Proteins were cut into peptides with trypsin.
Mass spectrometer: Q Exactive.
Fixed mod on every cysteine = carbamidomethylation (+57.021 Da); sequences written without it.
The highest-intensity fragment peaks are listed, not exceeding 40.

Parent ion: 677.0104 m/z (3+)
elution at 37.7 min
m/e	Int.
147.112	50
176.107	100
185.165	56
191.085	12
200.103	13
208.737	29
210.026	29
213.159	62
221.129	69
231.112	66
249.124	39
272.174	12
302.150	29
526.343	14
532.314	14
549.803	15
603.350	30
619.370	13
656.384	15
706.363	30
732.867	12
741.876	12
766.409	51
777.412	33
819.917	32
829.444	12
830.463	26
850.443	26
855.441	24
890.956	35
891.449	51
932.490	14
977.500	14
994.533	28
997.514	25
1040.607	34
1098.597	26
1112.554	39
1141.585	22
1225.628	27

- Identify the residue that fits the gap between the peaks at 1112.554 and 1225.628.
  Observed 113.074, residue mass 113.084, matched to leucine or isoleucine (L/I).

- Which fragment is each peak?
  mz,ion
221.129,a2+
231.112,b2-H2O+
147.112,y1+
249.124,b2+
1112.554,y9+
890.956,y16++
819.917,y14++
706.363,y6+
302.150,b3-H2O+
1225.628,y10+
997.514,y8+
855.441,y15++
200.103,int. AAG
741.876,y12++
732.867,y12-H2O++

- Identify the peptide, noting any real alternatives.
    FTAAGVEQIDYKDTETLK (99%)

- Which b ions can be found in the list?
  b2.

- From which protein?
  Small ribosomal subunit protein bS18 (rpsR, A0A0J5ZSC6, Burkholderia cepacia), residues 28 to 45 (not unique: other genes encoding it, 1).